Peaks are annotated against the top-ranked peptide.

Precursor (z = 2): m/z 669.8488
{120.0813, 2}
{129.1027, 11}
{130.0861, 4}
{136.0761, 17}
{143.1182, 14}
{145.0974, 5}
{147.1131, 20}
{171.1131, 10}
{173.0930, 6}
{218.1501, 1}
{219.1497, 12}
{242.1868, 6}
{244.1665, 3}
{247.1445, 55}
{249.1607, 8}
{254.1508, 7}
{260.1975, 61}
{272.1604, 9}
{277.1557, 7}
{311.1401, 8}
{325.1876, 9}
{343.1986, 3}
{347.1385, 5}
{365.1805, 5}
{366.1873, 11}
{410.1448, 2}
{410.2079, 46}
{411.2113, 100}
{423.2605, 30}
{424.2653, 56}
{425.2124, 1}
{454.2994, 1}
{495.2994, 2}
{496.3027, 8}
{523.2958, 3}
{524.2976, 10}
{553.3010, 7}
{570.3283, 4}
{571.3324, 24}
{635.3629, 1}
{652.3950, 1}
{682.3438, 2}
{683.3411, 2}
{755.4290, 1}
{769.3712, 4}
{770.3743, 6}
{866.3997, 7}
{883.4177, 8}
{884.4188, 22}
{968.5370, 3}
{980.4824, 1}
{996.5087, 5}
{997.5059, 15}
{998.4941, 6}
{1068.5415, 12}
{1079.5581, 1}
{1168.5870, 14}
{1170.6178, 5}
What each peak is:
- 147.1131: y1
- 218.1501: y2
- 553.3010: y5
- 682.3438: y6
- 769.3712: y7
- 883.4177: y8
- 996.5087: y9
- 1168.5870: y11
- 171.1131: b2
- 272.1604: b3
- 343.1986: b4
- 570.3283: b6
- 129.1027: y1-H2O
- 130.0861: y1-NH3
- 866.3997: y8-NH3
- 254.1508: b3-H2O
- 325.1876: b4-H2O
- 143.1182: a2
- 244.1665: a3
- 120.0813: imm. F
Candidates, best first:
- AVTALNSESTFAK (confident)
Modified residues: none
Elemental formula: C58H95N15O21
Theoretical neutral mass: 1337.6827 Da
Intensity explained: 20%
Backbone bonds with an ion: 9 of 12
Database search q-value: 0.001
Taxon: Trichoplusia ni
Precursor neutral mass: 1337.683 Da
Termini: one end was not made by the enzyme
Order taken from the database: A1-V2, S9-F11

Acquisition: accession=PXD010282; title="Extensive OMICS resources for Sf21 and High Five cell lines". Species in the dataset: Spodoptera frugiperda and Trichoplusia ni. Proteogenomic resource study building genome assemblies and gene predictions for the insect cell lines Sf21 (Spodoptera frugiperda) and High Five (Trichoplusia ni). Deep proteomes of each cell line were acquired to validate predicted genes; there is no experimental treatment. Sample conditions: strain: High Five; material: cells; extract: tryptic peptides, high pH reversed-phase prefractionated; method: MaxQuant Andromeda peak list, HCD FTMS. The digestion used trypsin. These are deconvoluted peaks, so an ion of higher charge, the precursor included, can appear at its 1+ m/z.